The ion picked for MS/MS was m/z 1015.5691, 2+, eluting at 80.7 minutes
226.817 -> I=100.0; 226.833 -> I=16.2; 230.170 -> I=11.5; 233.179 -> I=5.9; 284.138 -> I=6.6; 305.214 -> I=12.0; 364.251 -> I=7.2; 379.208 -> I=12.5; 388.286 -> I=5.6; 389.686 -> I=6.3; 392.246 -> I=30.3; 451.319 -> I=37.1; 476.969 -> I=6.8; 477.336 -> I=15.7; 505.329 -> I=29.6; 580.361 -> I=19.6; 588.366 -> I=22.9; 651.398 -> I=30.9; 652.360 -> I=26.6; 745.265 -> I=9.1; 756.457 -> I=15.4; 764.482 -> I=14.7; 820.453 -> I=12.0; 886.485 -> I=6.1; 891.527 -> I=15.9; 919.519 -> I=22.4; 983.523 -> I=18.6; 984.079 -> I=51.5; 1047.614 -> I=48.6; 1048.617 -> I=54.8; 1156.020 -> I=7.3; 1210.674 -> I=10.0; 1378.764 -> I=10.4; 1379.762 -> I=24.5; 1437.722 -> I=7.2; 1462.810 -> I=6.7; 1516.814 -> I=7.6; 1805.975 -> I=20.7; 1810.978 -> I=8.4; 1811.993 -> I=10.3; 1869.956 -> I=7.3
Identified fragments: 284.138 (int(PW)) | 305.214 (tag ion) | 364.251 (a1) | 392.246 (b1) | 451.319 (y1) | 477.336 (a2) | 505.329 (b2) | 580.361 (y2) | 588.366 (b3-CH4SO) | 651.398 (y3) | 652.360 (b3) | 756.457 (b5-CH4SO) | 764.482 (y4) | 820.453 (b5) | 919.519 (b6-CH4SO) | 983.523 (b6) | 1047.614 (y6) | 1048.617 (y6 13C) | 1210.674 (y7) | 1378.764 (y9)
Interpretation: (+304.21)-SIM(+15.99)PAYPWLAEK(+304.21)
How sure: secure, 99%
Modified residues: a TMTpro tag on the N-terminus, oxidation on M3 and a TMTpro tag on K12; Elemental formula: C83[13C]14H150N16[15N]4O24S; Share of listed intensity explained: 56%; Bond coverage: 9 of 11; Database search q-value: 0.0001; Organism: Bdellovibrio bacteriovorus; Stretches of unproven order: P4-A5, P7-W8

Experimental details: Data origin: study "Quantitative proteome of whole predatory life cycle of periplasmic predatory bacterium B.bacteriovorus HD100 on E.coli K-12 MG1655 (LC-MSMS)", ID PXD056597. The sample was prepared from Bdellovibrio bacteriovorus HD100. Sample conditions: strain: HD100 and K-12 MG1655; material: cell pellet; genotype: wild type; medium: Ca/HEPES buffer. The enzyme used for digestion was trypsin. Note that the instrument was Orbitrap Fusion Lumos.